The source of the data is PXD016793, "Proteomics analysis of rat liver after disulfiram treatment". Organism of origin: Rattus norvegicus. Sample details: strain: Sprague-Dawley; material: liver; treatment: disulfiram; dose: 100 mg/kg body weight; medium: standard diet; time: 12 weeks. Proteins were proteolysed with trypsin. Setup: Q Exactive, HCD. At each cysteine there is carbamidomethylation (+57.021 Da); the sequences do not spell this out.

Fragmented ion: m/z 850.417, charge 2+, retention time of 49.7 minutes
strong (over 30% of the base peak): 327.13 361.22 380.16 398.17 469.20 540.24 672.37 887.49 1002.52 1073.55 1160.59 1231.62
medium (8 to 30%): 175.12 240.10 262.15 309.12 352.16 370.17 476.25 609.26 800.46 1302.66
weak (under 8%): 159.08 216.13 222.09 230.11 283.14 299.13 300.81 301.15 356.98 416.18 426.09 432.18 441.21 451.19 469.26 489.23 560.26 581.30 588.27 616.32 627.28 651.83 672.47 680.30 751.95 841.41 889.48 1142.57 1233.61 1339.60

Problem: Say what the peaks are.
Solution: {"175.12": "y(1)", "262.15": "y(2)", "361.22": "y(3)", "476.25": "y(4)", "672.37": "y(6)", "800.46": "y(7)", "887.49": "y(8)", "1002.52": "y(9)", "1073.55": "y(10)", "1160.59": "y(11)", "1231.62": "y(12)", "616.32": "y(12)++", "1302.66": "y(13)", "651.83": "y(13)++", "240.10": "b(2)", "327.13": "b(3)", "398.17": "b(4)", "469.20": "b(5)", "540.24": "b(6)", "627.28": "b(7)", "1339.60": "b(14)", "1142.57": "y(11)-H2O", "222.09": "b(2)-H2O", "309.12": "b(3)-H2O", "380.16": "b(4)-H2O", "451.19": "b(5)-H2O", "609.26": "b(7)-H2O", "680.30": "b(8)-H2O", "299.13": "a(3)", "370.17": "a(4)", "441.21": "a(5)", "841.41": "p-H2O++", "159.08": "int. SA", "216.13": "int. SK", "230.11": "int. SAA", "301.15": "int. SAAA"}

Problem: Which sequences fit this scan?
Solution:
1) [Gln->pyro-Glu]-QQSAAASADSKPVDVSR (secure)

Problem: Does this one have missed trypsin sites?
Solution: No missed cleavages.